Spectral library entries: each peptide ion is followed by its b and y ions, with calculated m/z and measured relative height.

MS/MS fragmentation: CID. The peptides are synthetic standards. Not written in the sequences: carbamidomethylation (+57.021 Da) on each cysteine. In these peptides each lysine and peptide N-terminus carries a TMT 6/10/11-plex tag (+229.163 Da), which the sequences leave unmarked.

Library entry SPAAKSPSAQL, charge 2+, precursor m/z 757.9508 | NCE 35
> 317.202; 20.00 = b1
> 457.297; 13.00 = b5^2+
> 485.292; 6.00 = b3
> 500.813; 14.00 = b6^2+
> 515.282; 7.00 = y5
> 515.808; 2.00 = y8^2+
> 556.329; 6.00 = b4
> 592.856; 23.00 = b8^2+
> 599.853; 18.99 = y10^2+
> 602.314; 5.00 = y6
> 628.374; 40.99 = b9^2+
> 692.403; 100.00 = b10^2+
> 913.587; 12.00 = b5
> 959.572; 10.00 = y7
> 1000.619; 12.00 = b6
> 1030.609; 7.00 = y8
> 1101.646; 3.00 = y9
> 1198.699; 50.00 = y10
> 1255.741; 3.00 = b9

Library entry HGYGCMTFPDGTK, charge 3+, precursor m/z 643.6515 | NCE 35
> 212.629; 3.00 = b2^2+
> 367.229; 1.00 = b1
> 373.716; 43.99 = y5^2+
> 376.276; 7.00 = y1
> 402.687; 4.00 = b5^2+
> 424.251; 1.00 = b2
> 447.250; 16.00 = y6^2+
> 468.207; 5.00 = b6^2+
> 477.323; 4.00 = y2
> 497.774; 1.00 = y7^2+
> 518.731; 25.00 = b7^2+
> 534.345; 17.00 = y3
> 563.294; 1.00 = y8^2+
> 587.314; 2.00 = b3
> 592.265; 60.01 = b8^2+
> 649.372; 5.00 = y4
> 698.305; 8.00 = b10^2+
> 726.816; 3.00 = b11^2+
> 746.425; 100.00 = y5
> 777.339; 4.00 = b12^2+
> 781.863; 2.00 = y12^2+
> 804.366; 2.00 = b5
> 893.493; 7.00 = y6
> 935.406; 2.00 = b6
> 994.541; 1.00 = y7
> 1036.454; 6.00 = b7
> 1183.523; 16.00 = b8

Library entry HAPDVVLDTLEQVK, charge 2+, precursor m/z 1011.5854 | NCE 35
> 367.229; 31.01 = b1
> 376.276; 23.00 = y1
> 438.266; 52.98 = b2
> 475.344; 11.00 = y2
> 481.287; 1.00 = b7^2+
> 538.801; 2.00 = b8^2+
> 589.324; 3.00 = b9^2+
> 603.403; 20.00 = y3
> 637.382; 2.00 = y9^2+
> 650.346; 54.00 = b4
> 710.388; 3.00 = b11^2+
> 732.445; 14.00 = y4
> 749.414; 16.00 = b5
> 774.417; 2.00 = b12^2+
> 823.951; 2.00 = b13^2+
> 828.474; 2.00 = y13^2+
> 845.529; 9.00 = y5
> 848.483; 24.00 = b6
> 946.577; 73.00 = y6
> 961.567; 17.00 = b7
> 1061.604; 20.00 = y7
> 1076.594; 50.00 = b8
> 1174.688; 28.00 = y8
> 1177.641; 3.00 = b9
> 1273.756; 20.00 = y9
> 1290.725; 5.00 = b10
> 1372.825; 52.98 = y10
> 1419.768; 16.00 = b11
> 1487.852; 3.00 = y11
> 1547.827; 9.00 = b12
> 1584.905; 100.00 = y12
> 1646.895; 15.00 = b13
> 1655.942; 30.00 = y13

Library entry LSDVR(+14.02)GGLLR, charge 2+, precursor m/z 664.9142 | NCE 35
> 343.254; 6.00 = b1
> 392.761; 29.00 = y7^2+
> 407.753; 1.00 = b5^2+
> 430.286; 4.00 = b2
> 450.275; 2.00 = y8^2+
> 458.309; 2.00 = y4
> 464.774; 2.00 = b7^2+
> 493.791; 2.00 = y9^2+
> 515.330; 14.00 = y5
> 521.316; 3.00 = b8^2+
> 545.313; 100.00 = b3
> 577.858; 14.00 = b9^2+
> 644.382; 7.00 = b4
> 685.447; 1.00 = y6
> 784.515; 49.00 = y7
> 814.498; 4.00 = b5
> 899.542; 2.00 = y8
> 986.574; 3.00 = y9
> 1041.625; 2.00 = b8
> 1154.709; 16.00 = b9

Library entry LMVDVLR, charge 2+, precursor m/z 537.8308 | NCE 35
> 175.119; 12.00 = y1
> 288.203; 1.00 = y2
> 343.254; 8.00 = b1
> 387.271; 75.00 = y3
> 474.295; 8.00 = b2
> 502.298; 2.00 = y4
> 573.363; 5.00 = b3
> 601.367; 4.00 = y5
> 688.390; 100.00 = b4
> 732.407; 13.00 = y6
> 787.459; 23.00 = b5
> 900.543; 15.00 = b6